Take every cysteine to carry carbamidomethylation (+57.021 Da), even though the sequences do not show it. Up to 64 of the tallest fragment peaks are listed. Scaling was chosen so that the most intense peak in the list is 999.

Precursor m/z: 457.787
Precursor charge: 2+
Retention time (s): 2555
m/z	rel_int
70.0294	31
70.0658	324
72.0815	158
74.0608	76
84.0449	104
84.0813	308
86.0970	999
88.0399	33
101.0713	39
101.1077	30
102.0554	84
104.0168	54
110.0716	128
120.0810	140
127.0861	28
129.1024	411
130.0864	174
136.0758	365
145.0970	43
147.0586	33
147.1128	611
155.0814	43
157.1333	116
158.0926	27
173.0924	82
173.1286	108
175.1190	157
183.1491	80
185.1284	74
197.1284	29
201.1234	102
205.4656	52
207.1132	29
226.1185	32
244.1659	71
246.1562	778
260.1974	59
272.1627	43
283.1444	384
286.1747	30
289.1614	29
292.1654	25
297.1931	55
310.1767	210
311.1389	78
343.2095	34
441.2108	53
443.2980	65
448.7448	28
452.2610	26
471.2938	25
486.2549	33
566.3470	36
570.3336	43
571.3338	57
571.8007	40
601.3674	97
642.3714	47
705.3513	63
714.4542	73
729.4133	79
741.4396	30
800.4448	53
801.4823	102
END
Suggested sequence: ISLSAPAKK
Probability correct: 99%
Modifications: none | Theoretical neutral mass: 913.5597 Da | Protein's organism: Homo sapiens | Residues whose order the peaks leave open: S4-A5, P6-K8
Peak assignments:
y1 147.1128
y4 443.2980
y6 601.3674
y7 714.4542
y8 801.4823
b2 201.1234
y1-H2O 129.1024
y1-NH3 130.0864
a2 173.1286
internal-LSA 272.1627
internal-PAK 297.1931
imm(P) 70.0658
imm(K-NH3) 84.0813
imm(L/I) 86.0970
imm(K) 101.1077

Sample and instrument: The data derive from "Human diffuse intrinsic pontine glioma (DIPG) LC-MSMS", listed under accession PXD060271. Species: Homo sapiens. Sample details: material: cells; extract: anti-Flag immunoprecipitation. Protease used: trypsin. MS2 spectra: HCD, acquired on Q Exactive HF.